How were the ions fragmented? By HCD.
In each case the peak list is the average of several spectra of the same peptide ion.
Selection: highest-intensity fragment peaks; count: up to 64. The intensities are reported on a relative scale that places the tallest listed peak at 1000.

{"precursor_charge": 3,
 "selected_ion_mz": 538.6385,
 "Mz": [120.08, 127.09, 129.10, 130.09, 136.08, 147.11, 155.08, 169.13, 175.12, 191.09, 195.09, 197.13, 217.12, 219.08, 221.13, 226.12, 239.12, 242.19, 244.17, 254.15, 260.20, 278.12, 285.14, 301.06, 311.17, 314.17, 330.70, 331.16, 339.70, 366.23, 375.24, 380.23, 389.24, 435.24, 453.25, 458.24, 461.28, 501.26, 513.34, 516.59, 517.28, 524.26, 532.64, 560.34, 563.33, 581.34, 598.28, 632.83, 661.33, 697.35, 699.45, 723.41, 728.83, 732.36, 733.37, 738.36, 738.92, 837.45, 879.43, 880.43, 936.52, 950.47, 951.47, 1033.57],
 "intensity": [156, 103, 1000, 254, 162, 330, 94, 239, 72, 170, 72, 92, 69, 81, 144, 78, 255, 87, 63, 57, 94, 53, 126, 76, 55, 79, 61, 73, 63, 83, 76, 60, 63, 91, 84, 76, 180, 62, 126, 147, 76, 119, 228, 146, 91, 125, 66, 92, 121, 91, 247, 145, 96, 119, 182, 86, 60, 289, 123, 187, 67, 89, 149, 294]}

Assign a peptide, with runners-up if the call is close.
{"HTTLKPVNYVSNIK": 0.99}

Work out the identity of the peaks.
y1	147.11
y2	260.20
y4	461.28
y5	560.34
y6	723.41
y7	837.45
y8	936.52
y9	1033.57
y13++	738.92
b2	239.12
b4	453.25
b5	581.34
b6++	339.70
b7++	389.24
y1-H2O	129.10
y1-NH3	130.09
y2-H2O	242.19
b4-H2O	435.24
b5-H2O	563.33
b6-H2O++	330.70
b7-H2O++	380.23
precursor-H2O+++	532.64
int(PVN)	311.17
Y immonium	136.08

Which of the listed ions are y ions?
y1, y2, y4, y5, y6, y7, y8, y9 and y13.